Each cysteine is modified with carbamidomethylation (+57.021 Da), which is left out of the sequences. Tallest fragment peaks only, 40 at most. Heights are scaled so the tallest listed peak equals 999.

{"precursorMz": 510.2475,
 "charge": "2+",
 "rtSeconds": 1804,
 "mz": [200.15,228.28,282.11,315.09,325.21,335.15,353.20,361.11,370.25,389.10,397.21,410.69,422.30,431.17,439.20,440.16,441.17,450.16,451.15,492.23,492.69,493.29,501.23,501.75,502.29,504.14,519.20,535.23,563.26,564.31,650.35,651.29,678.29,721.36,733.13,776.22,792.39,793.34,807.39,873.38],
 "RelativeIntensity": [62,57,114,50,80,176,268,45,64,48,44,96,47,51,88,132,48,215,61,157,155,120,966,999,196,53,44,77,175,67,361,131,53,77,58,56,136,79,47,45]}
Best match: GQLAAEM[Oxidation]QR
Est. probability: 0.95
Not ruled out: nothing close
PTMs: oxidation on M7 | Explained intensity: 39% | Protein: Uncharacterized protein (AB1Y20_004886, A0AB34J028) | Protein positions: 188-196 | Precursor neutral mass: 1018.480 Da | Stretches of unproven order: G1-L3, A5-E6, M7-R9
Peak identities: 450.16 -> y3+; 650.35 -> y5+; 721.36 -> y6+; 370.25 -> b4+; 282.11 -> b3-NH3+; 353.20 -> b4-NH3+; 501.23 -> p-H2O++; 451.15 -> y3+ isotope; 651.29 -> y5+ isotope

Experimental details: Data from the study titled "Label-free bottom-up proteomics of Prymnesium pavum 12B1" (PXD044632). Organism: Prymnesium parvum. Sample conditions: strain: 12B1; material: lyophilized cell pellet; extract: tryptic peptides (urea/SDS lysate). Proteins were cut into peptides with trypsin. The peptide ions were fragmented by CID; the mass spectrometer was Orbitrap Fusion. Low-resolution MS/MS; allow 0.5 m/z on fragment masses.